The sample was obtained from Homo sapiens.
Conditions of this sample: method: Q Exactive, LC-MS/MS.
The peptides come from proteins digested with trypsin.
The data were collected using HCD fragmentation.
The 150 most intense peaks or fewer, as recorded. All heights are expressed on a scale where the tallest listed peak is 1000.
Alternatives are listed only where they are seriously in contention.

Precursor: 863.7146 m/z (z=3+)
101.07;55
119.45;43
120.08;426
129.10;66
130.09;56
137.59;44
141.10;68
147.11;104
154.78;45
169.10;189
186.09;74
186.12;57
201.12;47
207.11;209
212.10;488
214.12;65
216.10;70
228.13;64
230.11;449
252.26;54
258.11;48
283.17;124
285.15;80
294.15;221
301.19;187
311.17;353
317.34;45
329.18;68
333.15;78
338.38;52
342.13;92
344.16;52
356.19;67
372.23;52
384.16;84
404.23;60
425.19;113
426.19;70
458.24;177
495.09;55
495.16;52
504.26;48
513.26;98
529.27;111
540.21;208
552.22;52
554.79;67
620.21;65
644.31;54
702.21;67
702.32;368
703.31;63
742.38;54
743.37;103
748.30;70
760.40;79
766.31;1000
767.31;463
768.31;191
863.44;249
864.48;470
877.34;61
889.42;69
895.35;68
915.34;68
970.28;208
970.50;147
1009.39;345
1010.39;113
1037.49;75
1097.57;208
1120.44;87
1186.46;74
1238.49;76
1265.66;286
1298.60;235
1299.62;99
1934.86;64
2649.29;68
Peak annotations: y1 147.11 | y2 294.15 | y3 425.19 | y4 540.21 | y6 766.31 | y7 895.35 | y8 1009.39 | b3 230.11 | b4 329.18 | b8 760.40 | y1-H2O 129.10 | y1-NH3 130.09 | y6-H2O 748.30 | y7-H2O 877.34 | b3-H2O 212.10 | b4-H2O 311.17 | b5-H2O 458.24 | b6-H2O 529.27 | b8-H2O 742.38 | b8-NH3 743.37 | a2 101.07 | a4 301.19 | int(AN) 186.09 | int(NV-CO) 186.12 | int(TV) 201.12 | int(NV) 214.12 | int(NT) 216.10 | int(VAG) 228.13 | int(ANV) 285.15 | int(FAN) 333.15 | int(PED) 342.13 | int(NTQ) 344.16 | imm. F 120.08 | y3 isotope 426.19 | y6 isotope 767.31 | y8 isotope 1010.39
ID: GATVFANVAGDSFNTQNEPEDMM(+15.99)K
Confidence: good
Chemical formula: C108H165N29O41S2; Error: +2.3 ppm; Share of listed intensity explained: 56%; Bond coverage: 10 of 23